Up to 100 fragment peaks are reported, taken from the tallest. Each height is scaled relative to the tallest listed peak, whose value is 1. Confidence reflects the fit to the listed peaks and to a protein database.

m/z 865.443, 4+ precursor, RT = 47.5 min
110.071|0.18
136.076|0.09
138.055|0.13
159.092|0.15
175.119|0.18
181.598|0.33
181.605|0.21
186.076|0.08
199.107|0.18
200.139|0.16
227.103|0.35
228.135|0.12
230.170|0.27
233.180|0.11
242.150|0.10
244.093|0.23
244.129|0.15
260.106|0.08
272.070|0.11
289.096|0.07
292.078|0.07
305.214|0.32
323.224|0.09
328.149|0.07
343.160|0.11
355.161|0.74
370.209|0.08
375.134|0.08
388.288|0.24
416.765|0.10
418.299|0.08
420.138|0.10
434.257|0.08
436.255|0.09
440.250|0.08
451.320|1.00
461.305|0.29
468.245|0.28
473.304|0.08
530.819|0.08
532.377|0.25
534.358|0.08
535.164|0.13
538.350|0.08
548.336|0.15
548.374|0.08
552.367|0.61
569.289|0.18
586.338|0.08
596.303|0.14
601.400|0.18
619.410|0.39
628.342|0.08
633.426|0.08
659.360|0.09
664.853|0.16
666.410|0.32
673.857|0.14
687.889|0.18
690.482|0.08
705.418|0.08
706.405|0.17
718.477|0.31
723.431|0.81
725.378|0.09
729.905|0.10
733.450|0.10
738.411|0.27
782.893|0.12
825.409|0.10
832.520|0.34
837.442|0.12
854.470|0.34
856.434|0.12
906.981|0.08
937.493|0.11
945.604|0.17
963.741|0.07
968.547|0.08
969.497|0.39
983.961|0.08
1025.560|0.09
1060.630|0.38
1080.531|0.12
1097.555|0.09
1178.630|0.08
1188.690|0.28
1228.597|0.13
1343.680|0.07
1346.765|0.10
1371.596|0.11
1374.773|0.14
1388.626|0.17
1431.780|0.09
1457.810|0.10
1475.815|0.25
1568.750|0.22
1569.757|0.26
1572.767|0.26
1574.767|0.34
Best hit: VK[TMTpro]SVNLDQWTPEQIQC[Carbamidomethyl]MQDMGNTK[TMTpro] 0.95
Modifications: a TMTpro tag on K2, carbamidomethylation on C16 and a TMTpro tag on K24
Calculated mass: 3457.7289 Da
Backbone bonds with an ion: 18 of 23
Neutral mass: 3457.743 Da
Ions assigned: [(159.092, "W immonium"), (199.107, "int TP"), (200.139, "int NL-CO"), (227.103, "int PE"), (228.135, "int NL"), (242.150, "int QI"), (244.093, "int DQ"), (260.106, "int MQ"), (289.096, "int QC[Carbamidomethyl]"), (292.078, "int C[Carbamidomethyl]M"), (305.214, "intact tag"), (328.149, "int TPE"), (343.160, "int NLD"), (355.161, "int PEQ"), (370.209, "int QIQ"), (375.134, "int MQD"), (416.765, "b5^2+"), (420.138, "int QC[Carbamidomethyl]M"), (451.320, "y1"), (468.245, "int PEQI"), (473.304, "b6^2+"), (530.819, "b7^2+"), (532.377, "b2"), (534.358, "y2-H2O"), (535.164, "int C[Carbamidomethyl]MQD"), (552.367, "y2"), (586.338, "b8-NH3^2+"), (596.303, "int PEQIQ"), (601.400, "b3-H2O"), (619.410, "b3"), (666.410, "y3"), (687.889, "b9^2+"), (690.482, "a4"), (705.418, "y4-H2O"), (706.405, "y4-NH3"), (718.477, "b4"), (723.431, "y4"), (729.905, "b10-NH3^2+"), (733.450, "int K[TMTpro]SVN"), (738.411, "b10^2+"), (832.520, "b5"), (837.442, "y5-NH3"), (854.470, "y5"), (906.981, "b13-NH3^2+"), (945.604, "b6"), (969.497, "y6"), (983.961, "y14-NH3^2+"), (1060.630, "b7"), (1080.531, "y7-NH3"), (1097.555, "y7"), (1188.690, "b8"), (1228.597, "y8"), (1346.765, "a9"), (1371.596, "y9-NH3"), (1374.773, "b9"), (1388.626, "y9"), (1457.810, "b10-H2O"), (1475.815, "b10")]

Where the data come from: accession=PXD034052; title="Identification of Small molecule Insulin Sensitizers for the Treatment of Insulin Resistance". The material is from Mus musculus. Sample conditions: multiplex: pooled TMTpro-16plex channels of mixed experimental conditions. The digest was prepared with trypsin. Which instrument and fragmentation? Orbitrap Eclipse and HCD.